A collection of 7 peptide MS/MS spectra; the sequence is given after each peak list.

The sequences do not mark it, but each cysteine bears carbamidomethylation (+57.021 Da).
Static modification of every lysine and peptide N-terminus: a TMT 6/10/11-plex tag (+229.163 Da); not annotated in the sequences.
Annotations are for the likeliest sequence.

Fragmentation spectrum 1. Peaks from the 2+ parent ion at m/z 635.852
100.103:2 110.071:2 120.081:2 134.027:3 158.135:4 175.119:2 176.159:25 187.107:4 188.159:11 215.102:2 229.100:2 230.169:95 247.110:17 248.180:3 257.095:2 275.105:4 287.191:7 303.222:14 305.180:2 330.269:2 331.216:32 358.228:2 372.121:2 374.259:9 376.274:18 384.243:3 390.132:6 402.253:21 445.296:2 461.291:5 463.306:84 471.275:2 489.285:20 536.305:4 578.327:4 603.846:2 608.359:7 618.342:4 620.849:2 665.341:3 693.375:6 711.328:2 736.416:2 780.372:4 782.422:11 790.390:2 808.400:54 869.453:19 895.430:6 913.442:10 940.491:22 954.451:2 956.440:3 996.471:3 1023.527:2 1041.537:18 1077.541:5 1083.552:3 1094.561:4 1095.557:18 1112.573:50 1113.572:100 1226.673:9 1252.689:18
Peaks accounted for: 230.169 [cleaved tag], 463.306 [y2], 808.400 [b6], 331.216 [b1], 940.491 [y7], 402.253 [b2], 489.285 [b3], 869.453 [y6], 376.274 [y1], 303.222 [a1], 782.422 [y5], 374.259 [a2], 693.375 [b5], 895.430 [b7], 461.291 [a3], 578.327 [y3], 618.342 [b4-H2O], 384.243 [b2-H2O], 471.275 [b3-H2O], 790.390 [b6-H2O], 120.081 [Imm-F], 445.296 [y2-H2O]
Proposed peptides: {"TASFGDSK": "90%"}
Explained intensity: 54% | Residues whose order the peaks leave open: F4-G5

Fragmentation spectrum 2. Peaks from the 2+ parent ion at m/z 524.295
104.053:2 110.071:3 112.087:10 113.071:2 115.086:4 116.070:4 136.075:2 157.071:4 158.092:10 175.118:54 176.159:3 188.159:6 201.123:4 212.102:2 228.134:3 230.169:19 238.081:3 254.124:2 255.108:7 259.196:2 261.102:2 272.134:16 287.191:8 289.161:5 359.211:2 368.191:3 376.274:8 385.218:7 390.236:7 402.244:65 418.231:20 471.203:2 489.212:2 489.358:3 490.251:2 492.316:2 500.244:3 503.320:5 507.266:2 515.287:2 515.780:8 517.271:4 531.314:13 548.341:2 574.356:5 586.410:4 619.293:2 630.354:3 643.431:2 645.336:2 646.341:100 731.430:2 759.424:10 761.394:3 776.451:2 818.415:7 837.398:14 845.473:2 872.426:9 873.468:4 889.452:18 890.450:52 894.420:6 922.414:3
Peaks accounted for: 646.341 [b4], 402.244 [y3], 175.118 [y1], 418.231 [b2], 230.169 [cleaved tag], 272.134 [y2-NH3], 531.314 [b3], 112.087 [Imm-R-NH3], 158.092 [y1-NH3], 759.424 [b5], 287.191 [b1], 515.780 [p-NH3(2+)], 385.218 [y3-NH3], 390.236 [a2], 503.320 [a3], 289.161 [y2], 517.271 [y4], 873.468 [b6], 630.354 [y5], 761.394 [y6], 228.134 [IN internal], 500.244 [y4-NH3], 515.287 [p-H2O(2+)], 104.053 [Imm-M], 259.196 [a1], 731.430 [a5], 845.473 [a6]
Proposed peptides: {"GMIDINR": "99%"}
Explained intensity: 66% | Residues whose order the peaks leave open: none

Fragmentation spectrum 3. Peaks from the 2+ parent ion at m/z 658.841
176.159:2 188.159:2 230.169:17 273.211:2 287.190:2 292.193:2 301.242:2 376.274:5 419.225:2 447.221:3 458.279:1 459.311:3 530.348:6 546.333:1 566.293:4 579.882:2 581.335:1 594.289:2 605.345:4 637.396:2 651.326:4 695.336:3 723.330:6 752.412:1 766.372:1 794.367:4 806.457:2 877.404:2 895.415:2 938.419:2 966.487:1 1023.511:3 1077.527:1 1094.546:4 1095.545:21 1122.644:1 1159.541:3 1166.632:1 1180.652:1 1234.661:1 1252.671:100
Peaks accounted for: 230.169 [cleaved tag], 530.348 [y3-CH4SO], 723.330 [b4], 376.274 [y1], 794.367 [b5], 566.293 [a3], 459.311 [y2-CH4SO], 447.221 [b2], 695.336 [a4], 594.289 [b3], 877.404 [b6-CH4SO], 806.457 [y5-CH4SO], 287.190 [b1], 419.225 [a2], 766.372 [a5], 966.487 [y6-CH4SO]
Proposed peptides: {"GCFEAM[Oxidation]K": "90%"}
Explained intensity: 27% | Residues whose order the peaks leave open: none

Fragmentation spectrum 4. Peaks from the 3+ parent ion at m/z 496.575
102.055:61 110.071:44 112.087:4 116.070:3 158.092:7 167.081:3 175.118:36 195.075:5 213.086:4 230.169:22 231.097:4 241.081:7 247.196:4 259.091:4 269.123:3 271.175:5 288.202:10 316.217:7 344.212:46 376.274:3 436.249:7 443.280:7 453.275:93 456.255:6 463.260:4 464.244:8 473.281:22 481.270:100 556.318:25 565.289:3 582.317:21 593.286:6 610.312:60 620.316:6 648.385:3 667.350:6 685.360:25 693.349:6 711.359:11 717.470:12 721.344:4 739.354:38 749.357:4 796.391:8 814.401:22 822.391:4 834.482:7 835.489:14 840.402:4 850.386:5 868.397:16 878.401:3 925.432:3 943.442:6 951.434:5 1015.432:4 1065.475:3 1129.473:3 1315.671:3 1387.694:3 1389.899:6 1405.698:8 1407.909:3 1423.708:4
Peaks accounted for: 481.270 [b2], 453.275 [a2], 102.055 [Imm-E], 610.312 [b3], 344.212 [b1], 110.071 [Imm-H], 739.354 [b4], 175.118 [y1], 685.360 [y6-CH4SO], 556.318 [y5-CH4SO], 473.281 [y4], 814.401 [y7-CH4SO], 230.169 [cleaved tag], 582.317 [a3], 868.397 [b5], 711.359 [a4], 288.202 [y2], 464.244 [b2-NH3], 241.081 [EE-H2O internal], 158.092 [y1-NH3], 316.217 [a1], 943.442 [y8-CH4SO], 456.255 [y4-NH3], 620.316 [y5], 593.286 [b3-NH3], 951.434 [b6-CH4SO], 271.175 [y2-NH3], 850.386 [b5-H2O], 840.402 [a5], 463.260 [b2-H2O], 259.091 [EE internal], 749.357 [y6], 231.097 [EE-CO internal], 721.344 [b4-H2O], 112.087 [Imm-R-NH3], 1015.432 [b6], 1065.475 [b7-CH4SO], 878.401 [y7], 1129.473 [b7]
Proposed peptides: {"NHEEEM[Oxidation]NALR": "99%"}
Explained intensity: 85% | Residues whose order the peaks leave open: none

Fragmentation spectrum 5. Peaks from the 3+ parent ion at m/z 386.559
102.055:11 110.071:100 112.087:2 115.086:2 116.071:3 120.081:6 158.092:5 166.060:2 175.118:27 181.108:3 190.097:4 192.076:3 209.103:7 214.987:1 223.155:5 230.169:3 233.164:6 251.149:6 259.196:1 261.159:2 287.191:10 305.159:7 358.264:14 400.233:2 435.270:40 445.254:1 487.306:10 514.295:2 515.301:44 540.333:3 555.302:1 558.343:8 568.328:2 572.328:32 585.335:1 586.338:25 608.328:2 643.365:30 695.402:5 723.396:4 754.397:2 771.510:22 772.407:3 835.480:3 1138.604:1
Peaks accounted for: 110.071 [Imm-H], 515.301 [b3], 435.270 [y3], 572.328 [y4], 643.365 [y5], 175.118 [y1], 586.338 [b4], 358.264 [a2], 102.055 [Imm-E], 487.306 [a3], 287.191 [b1], 558.343 [a4], 305.159 [y2-NH3], 209.103 [AH internal], 120.081 [Imm-F], 251.149 [HL internal], 233.164 [LF-CO internal], 695.402 [a5], 223.155 [HL-CO internal], 158.092 [y1-NH3], 723.396 [b5], 181.108 [AH-CO internal], 230.169 [cleaved tag], 772.407 [y6], 261.159 [LF internal], 112.087 [Imm-R-NH3], 754.397 [y6-H2O], 568.328 [b4-H2O], 259.196 [a1], 555.302 [y4-NH3]
Proposed peptides: {"GVEAHLFR": "99%"}
Explained intensity: 89% | Residues whose order the peaks leave open: L6-F7

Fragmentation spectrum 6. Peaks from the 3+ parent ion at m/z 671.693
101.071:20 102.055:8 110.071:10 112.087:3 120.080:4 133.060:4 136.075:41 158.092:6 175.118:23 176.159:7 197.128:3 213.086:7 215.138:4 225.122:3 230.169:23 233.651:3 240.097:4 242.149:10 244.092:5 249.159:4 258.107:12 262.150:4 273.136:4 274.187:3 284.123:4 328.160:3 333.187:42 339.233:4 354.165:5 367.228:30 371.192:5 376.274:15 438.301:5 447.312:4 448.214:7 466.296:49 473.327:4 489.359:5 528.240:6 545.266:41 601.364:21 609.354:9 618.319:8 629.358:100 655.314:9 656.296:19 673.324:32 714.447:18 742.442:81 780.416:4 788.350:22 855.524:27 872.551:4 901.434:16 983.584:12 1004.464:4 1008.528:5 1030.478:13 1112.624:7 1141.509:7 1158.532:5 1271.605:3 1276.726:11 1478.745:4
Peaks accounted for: 629.358 [b3], 742.442 [b4], 466.296 [b2], 333.187 [y3], 136.075 [Imm-Y], 545.266 [y5], 673.324 [y6], 367.228 [b1], 855.524 [b5], 230.169 [cleaved tag], 175.118 [y1], 788.350 [y7], 601.364 [a3], 101.071 [Imm-Q], 656.296 [y6-NH3], 714.447 [a4], 901.434 [y8], 1030.478 [y9], 258.107 [QE internal], 983.584 [b6], 242.149 [LQ internal], 110.071 [Imm-H], 655.314 [y6-H2O], 102.055 [Imm-E], 448.214 [y4], 1141.509 [y10-NH3], 213.086 [PD internal], 1112.624 [b7], 528.240 [y5-NH3], 158.092 [y1-NH3], 1158.532 [y10], 371.192 [LQE internal], 438.301 [a2], 244.092 [DQ internal], 262.150 [y2], 284.123 [PDA internal], 339.233 [a1], 240.097 [QE-H2O internal], 273.136 [y5(2+)], 328.160 [y6-H2O(2+)], 233.651 [b2(2+)], 112.087 [Imm-R-NH3]
Proposed peptides: {"HVYILQELDQPDASR": "99%"}
Explained intensity: 87% | Residues whose order the peaks leave open: none

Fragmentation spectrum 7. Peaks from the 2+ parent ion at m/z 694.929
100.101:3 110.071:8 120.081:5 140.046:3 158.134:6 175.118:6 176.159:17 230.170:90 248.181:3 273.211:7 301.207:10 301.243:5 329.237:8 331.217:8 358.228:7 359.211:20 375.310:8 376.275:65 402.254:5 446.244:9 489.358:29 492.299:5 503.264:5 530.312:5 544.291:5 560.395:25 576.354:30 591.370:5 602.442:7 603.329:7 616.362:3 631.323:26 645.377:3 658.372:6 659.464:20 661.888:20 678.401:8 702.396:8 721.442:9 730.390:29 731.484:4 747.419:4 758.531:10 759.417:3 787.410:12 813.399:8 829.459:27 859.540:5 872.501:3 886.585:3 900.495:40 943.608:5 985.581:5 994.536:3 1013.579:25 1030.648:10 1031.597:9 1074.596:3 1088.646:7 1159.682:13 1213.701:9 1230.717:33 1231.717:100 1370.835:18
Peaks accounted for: 230.170 [cleaved tag], 376.275 [y1], 900.495 [b7], 730.390 [b5], 489.358 [y2], 829.459 [b6], 631.323 [b4], 1013.579 [b8], 560.395 [y3], 359.211 [b1], 659.464 [y4], 758.531 [y5], 1030.648 [y8], 446.244 [b2], 331.217 [a1], 702.396 [a5], 603.329 [a4], 503.264 [b3], 943.608 [y7], 985.581 [a8], 872.501 [a7], 886.585 [y6]
Proposed peptides: {"ESGQVVAIK": "99%"}
Explained intensity: 52% | Residues whose order the peaks leave open: none

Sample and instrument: In terms of species, the sample is from Nematostella vectensis. The proteins had been digested by trypsin. The spectra were recorded on Q Exactive.